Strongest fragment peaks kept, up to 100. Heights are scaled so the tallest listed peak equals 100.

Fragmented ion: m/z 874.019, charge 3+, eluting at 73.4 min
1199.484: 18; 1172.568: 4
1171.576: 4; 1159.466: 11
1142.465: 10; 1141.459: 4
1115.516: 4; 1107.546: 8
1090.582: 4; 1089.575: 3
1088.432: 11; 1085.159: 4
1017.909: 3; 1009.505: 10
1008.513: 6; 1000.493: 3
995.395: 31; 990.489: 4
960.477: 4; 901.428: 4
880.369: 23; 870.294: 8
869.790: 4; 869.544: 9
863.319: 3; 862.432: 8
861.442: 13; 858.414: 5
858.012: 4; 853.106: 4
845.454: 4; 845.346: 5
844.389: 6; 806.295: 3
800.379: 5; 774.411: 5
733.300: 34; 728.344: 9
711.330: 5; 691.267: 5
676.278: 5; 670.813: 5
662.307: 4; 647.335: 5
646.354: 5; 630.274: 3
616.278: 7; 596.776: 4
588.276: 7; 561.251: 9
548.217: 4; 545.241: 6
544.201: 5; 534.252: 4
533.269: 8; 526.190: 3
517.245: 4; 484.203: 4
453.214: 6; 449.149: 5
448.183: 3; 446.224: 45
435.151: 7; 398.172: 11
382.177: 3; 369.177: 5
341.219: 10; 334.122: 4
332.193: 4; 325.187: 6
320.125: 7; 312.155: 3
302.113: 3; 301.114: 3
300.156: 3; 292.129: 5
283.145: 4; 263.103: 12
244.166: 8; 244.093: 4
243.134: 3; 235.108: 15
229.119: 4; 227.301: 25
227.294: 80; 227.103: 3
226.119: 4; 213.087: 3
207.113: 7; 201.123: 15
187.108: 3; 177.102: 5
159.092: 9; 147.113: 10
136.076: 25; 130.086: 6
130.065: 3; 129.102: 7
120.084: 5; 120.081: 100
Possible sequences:
- YAYFAGGDAGDAFDGFDFGDDPSDK 0.99
Molecular formula: C118H150N26O43
Calculated monoisotopic mass: 2619.0350 Da
Intensity explained: 50%
Bonds covered: 16 of 24
Protein match: Fibrinogen gamma chain (FGG, P02679)
Specificity: one end was not made by the enzyme
Order not fixed by the main ion series: Y1-A2, G6-D8, A9-D11, F13-D14, P22-D24
Explained peaks: {"y1": 147.113, "y4": 446.224, "y5": 561.251, "y6": 676.278, "y7": 733.300, "y8": 880.369, "y9": 995.395, "y10": 1142.465, "y11": 1199.484, "b2": 235.108, "b3": 398.172, "b4": 545.241, "b5": 616.278, "b8": 845.346, "b11": 1088.432, "b12": 1159.466, "y1-H2O": 129.102, "y1-NH3": 130.086, "b12-H2O": 1141.459, "a2": 207.113, "a4": 517.245, "internal DP": 213.087, "internal GDA": 244.093, "internal FD": 263.103, "internal AGGD": 301.114, "internal FDG": 320.125, "internal AYF": 382.177, "internal DGFD": 435.151, "internal AYFA": 453.214, "Imm-F": 120.081, "Imm-Y": 136.076}

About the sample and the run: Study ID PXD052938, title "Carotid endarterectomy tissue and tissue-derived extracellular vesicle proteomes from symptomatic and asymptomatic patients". Species of origin: Homo sapiens. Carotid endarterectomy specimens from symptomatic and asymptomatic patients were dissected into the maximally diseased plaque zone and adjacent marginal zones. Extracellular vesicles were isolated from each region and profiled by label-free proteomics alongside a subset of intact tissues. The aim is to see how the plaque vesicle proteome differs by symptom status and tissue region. The sample was digested using trypsin. Recorded with HCD fragmentation (instrument: Orbitrap Exploris 480).